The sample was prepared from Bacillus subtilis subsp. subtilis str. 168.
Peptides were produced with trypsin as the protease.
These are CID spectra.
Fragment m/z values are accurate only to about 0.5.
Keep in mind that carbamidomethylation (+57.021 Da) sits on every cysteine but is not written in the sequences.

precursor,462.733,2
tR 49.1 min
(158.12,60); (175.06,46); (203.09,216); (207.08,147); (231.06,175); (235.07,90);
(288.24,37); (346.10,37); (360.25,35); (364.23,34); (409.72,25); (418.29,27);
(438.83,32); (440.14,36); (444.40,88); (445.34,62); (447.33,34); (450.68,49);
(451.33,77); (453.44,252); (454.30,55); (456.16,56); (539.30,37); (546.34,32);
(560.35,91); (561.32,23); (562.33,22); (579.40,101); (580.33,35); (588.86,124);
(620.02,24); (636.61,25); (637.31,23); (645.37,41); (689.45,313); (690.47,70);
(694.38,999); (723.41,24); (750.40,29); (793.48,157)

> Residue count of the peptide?
Peptide length = 7 residues.

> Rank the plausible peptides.
MVDQYLR [0.99]

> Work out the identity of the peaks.
y1-NH3	158.12
y1	175.06
a2	203.09
b2	231.06
y2	288.24
b3	346.10
y3	451.33
b4-H2O	456.16
y4	579.40
y4 M+1	580.33
b5	637.31
y5	694.38
b6	750.40
y6	793.48

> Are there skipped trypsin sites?
Zero missed sites.